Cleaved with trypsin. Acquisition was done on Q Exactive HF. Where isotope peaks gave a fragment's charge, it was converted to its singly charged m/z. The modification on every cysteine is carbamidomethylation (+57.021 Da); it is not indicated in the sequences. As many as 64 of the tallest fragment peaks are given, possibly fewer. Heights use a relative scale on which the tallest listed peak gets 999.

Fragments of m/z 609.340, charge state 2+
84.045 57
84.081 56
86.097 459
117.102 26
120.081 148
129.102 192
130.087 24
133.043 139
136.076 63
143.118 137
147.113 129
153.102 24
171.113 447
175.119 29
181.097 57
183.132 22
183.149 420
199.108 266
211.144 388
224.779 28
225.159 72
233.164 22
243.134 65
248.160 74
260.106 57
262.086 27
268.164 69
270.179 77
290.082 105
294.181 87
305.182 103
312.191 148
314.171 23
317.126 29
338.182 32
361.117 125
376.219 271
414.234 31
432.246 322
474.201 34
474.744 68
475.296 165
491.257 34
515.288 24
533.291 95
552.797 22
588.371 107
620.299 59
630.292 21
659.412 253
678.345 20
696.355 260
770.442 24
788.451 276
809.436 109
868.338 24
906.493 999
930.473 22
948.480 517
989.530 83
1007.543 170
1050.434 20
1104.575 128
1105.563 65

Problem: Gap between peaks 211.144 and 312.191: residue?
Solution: Measured gap 101.047 versus residue mass 101.048: a match to threonine (T).

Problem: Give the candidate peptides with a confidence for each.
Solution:
* LPTPLYTPSTK (prob. 0.99)

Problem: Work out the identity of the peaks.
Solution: 147.113 y1+, 248.160 y2+, 432.246 y4+, 533.291 y5+, 696.355 y6+, 809.436 y7+, 906.493 y8+, 1007.543 y9+, 1104.575 y10+, 552.797 y10++, 211.144 b2+, 312.191 b3+, 129.102 y1-H2O+, 130.087 y1-NH3+, 414.234 y4-H2O+, 515.288 y5-H2O+, 678.345 y6-H2O+, 989.530 y9-H2O+, 294.181 b3-H2O+, 183.149 a2+, 171.113 internal PT-CO, 181.097 internal PT-H2O, 199.108 internal PT, 84.081 imm K-NH3, 86.097 imm L/I, 136.076 imm Y

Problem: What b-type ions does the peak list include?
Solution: b2 and b3.

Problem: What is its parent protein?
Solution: Phosphoribosylaminoimidazole-succinocarboxamide synthase (BJF96_g3707, A0A2J8C7T3), residues 155 to 165.